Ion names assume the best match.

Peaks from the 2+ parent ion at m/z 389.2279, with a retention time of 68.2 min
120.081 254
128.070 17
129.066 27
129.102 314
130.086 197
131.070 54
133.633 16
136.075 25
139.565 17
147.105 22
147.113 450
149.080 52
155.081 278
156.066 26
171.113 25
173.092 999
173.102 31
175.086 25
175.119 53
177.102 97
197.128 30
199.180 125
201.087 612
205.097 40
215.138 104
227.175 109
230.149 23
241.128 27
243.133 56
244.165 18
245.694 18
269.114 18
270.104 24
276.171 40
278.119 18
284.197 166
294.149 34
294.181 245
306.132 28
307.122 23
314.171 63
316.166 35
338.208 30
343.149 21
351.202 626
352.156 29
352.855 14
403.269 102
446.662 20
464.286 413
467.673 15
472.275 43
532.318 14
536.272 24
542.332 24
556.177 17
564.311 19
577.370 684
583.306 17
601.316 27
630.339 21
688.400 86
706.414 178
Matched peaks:
147.113 → y1 +K
294.181 → y2 +F
351.202 → y3 +G
464.286 → y4 +L
577.370 → y5 +L
706.414 → y6 +E
201.087 → b2 +AE
314.171 → b3 +L
129.102 → y1-H2O
130.086 → y1-NH3
276.171 → y2-H2O
688.400 → y6-H2O
173.092 → a2
171.113 → int. LG
177.102 → int. GF-CO
199.180 → int. LL-CO
205.097 → int. GF
215.138 → int. EL-CO
227.175 → int. LL
243.133 → int. EL
284.197 → int. LLG
120.081 → Imm-F
First choice: AELLGFK (prob. 99%)
Matched intensity: 81%; Bond coverage: 6 of 6; Precursor neutral mass: 776.441 Da

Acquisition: Derived from Marchantia polymorpha. The enzyme used for digestion was trypsin. Instrument used: Orbitrap Exploris 480. Fragmentation used: HCD.